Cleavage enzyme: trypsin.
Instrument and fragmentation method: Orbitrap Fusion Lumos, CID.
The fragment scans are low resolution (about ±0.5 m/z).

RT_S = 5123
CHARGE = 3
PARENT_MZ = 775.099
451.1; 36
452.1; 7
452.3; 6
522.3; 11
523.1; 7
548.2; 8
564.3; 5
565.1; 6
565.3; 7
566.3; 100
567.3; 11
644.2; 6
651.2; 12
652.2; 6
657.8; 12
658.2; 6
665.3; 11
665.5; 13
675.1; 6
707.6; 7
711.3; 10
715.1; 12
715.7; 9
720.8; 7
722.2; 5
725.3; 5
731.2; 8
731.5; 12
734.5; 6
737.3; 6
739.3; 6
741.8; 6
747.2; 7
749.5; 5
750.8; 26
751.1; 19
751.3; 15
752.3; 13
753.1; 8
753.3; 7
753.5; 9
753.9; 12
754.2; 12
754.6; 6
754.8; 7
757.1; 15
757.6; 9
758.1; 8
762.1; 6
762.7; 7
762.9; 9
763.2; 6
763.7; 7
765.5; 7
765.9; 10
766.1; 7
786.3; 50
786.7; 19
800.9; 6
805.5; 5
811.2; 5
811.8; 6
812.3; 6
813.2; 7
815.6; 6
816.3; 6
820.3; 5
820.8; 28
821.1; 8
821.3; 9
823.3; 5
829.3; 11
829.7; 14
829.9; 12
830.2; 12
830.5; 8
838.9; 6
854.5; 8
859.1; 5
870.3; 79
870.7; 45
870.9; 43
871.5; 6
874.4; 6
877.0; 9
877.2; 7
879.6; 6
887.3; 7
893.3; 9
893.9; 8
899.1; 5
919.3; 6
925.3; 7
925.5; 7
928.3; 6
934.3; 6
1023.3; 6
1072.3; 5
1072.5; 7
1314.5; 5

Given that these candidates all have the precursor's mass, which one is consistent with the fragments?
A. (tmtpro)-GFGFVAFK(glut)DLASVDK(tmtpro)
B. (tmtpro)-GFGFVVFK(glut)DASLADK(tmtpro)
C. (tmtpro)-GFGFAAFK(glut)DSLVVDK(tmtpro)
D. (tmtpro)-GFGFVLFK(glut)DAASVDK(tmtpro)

(tmtpro)-GFGFVLFK(glut)DAASVDK(tmtpro) (D). b and y ion matches: 12 for A, 8 for B, 8 for C and 16 for D.

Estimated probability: 90%
Fragment ions:
- y1, 451.1
- y3, 665.5
- y4, 752.3
- y5, 823.3
- b5, 812.3
- b6, 925.5
- b7, 1072.5
- b8++, 657.8
- b9++, 715.7
- b10++, 750.8
- b11++, 786.3
- b12++, 829.9
- b3-H2O or y2-H2O, 548.2
- y2 or b3, 566.3
- b12-NH3++ or b12-H2O++, 821.3
- y1 isotope, 452.1